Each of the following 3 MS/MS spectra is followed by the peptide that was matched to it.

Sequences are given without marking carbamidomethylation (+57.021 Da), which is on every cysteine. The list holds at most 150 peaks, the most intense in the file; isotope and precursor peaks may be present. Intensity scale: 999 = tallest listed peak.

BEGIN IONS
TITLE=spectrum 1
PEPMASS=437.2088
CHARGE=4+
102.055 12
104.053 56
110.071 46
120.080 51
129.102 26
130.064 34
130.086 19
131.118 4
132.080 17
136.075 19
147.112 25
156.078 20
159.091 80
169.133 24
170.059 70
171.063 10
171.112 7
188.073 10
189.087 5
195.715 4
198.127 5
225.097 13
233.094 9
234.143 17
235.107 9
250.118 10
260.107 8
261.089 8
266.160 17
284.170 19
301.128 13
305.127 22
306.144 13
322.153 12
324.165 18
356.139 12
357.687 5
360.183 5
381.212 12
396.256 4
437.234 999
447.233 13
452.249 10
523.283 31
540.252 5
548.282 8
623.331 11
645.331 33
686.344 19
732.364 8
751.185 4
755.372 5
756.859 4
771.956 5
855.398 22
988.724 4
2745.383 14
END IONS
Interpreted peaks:
mz,ion
147.11,y1 +K
284.17,y2 +H
447.23,y3 +Y
548.28,y4 +T
645.33,y5 +P
732.36,y6 +S
356.14,b3 +MSH
129.10,y1-H2O
130.09,y1-NH3
266.16,y2-H2O
755.37,y12-H2O^2
324.17,int(SHV)
102.06,immonium E
104.05,immonium M
110.07,immonium H
136.08,immonium Y
159.09,immonium W
Rank 1: MSHVWLMESPTYHK 0.99
Modified residues: none
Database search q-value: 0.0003

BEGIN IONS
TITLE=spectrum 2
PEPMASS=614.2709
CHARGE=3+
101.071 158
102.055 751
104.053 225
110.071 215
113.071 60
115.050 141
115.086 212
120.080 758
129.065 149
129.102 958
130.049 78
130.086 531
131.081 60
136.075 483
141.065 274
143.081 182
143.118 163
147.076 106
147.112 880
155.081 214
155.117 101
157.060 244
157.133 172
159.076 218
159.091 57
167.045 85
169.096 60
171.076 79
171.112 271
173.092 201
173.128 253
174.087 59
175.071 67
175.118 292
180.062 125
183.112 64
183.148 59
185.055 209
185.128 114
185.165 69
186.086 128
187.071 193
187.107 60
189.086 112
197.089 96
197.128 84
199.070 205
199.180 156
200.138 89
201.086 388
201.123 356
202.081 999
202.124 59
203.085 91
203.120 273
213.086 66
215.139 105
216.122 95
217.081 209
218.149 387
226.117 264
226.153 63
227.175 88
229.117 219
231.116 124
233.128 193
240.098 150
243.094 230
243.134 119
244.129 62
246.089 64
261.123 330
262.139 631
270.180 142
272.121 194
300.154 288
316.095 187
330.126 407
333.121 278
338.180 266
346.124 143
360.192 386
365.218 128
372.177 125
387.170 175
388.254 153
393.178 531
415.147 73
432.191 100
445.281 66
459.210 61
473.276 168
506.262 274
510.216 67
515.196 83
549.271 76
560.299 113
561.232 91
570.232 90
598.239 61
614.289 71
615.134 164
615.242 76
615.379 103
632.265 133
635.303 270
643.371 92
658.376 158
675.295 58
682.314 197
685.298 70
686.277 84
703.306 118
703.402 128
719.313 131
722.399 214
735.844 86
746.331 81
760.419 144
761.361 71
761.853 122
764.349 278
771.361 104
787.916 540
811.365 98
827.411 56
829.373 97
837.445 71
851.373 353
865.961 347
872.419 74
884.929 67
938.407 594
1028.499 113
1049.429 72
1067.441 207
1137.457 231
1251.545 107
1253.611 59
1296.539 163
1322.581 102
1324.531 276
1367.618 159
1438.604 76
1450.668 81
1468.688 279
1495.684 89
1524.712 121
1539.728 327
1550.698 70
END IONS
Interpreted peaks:
mz,ion
147.11,y1 +K
262.14,y2 +D
393.18,y3 +M
506.26,y4 +L
635.30,y5 +E
764.35,y6 +E
851.37,y7 +S
938.41,y8 +S
1067.44,y9 +E
202.08,b2 +SN
333.12,b3 +M
432.19,b4 +V
561.23,b5 +E
632.27,b6 +A
703.31,b7 +A
129.10,y1-H2O
130.09,y1-NH3
244.13,y2-H2O
746.33,y6-H2O
185.06,b2-NH3
316.10,b3-NH3
685.30,b7-H2O
686.28,b7-NH3
174.09,a2
272.12,int(EAA)
300.15,int(VEA)
346.12,int(SEE)
372.18,int(EEL)
459.21,int(SEEL)
102.06,immonium E
104.05,immonium M
203.09,b2+i
Rank 1: SNMVEAAAESSEELMDK 0.99
Modified residues: none
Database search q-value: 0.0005

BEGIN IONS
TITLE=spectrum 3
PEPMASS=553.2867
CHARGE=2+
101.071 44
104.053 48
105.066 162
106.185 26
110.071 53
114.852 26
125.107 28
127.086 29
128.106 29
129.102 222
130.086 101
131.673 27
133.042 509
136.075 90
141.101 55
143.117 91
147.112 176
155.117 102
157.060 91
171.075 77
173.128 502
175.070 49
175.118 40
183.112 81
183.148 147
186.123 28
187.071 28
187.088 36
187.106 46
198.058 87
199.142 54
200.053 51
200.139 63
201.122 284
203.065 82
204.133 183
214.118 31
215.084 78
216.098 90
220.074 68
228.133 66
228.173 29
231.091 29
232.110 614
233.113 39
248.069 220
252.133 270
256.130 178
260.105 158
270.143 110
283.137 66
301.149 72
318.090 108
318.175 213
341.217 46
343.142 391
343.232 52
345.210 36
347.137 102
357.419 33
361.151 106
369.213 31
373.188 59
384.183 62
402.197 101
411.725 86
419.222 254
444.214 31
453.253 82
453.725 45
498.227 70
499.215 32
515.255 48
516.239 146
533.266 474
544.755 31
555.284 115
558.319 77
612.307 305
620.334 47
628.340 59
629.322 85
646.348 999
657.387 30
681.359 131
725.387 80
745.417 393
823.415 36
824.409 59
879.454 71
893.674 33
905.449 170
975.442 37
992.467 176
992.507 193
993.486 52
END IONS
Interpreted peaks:
mz,ion
147.11,y1 +K
204.13,y2 +G
318.18,y3 +N
419.22,y4 +T
533.27,y5 +N
646.35,y6 +L
745.42,y7 +V
905.45,y8 +C
992.47,y9 +S
201.12,b2 +LS
361.15,b3 +C
129.10,y1-H2O
130.09,y1-NH3
186.12,y2-H2O
187.11,y2-NH3
301.15,y3-NH3
402.20,y4-NH3
515.26,y5-H2O
516.24,y5-NH3
628.34,y6-H2O
629.32,y6-NH3
975.44,y9-NH3
183.11,b2-H2O
343.14,b3-H2O
173.13,a2
200.14,int(LN-CO)
216.10,int(NT)
220.07,int(SC-CO)
228.13,int(LN)
232.11,int(CV-CO)
248.07,int(SC)
260.11,int(CV)
347.14,int(SCV)
373.19,int(CVL)
133.04,immonium C(cam)
233.11,int(CV-CO)+i
Rank 1: LSCVLNTNGK 0.99
Modified residues: only the fixed ones
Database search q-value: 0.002

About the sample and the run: Protease used: trypsin. The instrument used was Q Exactive. Fragment m/z values are singly charged equivalents where a charge could be assigned, and as recorded otherwise.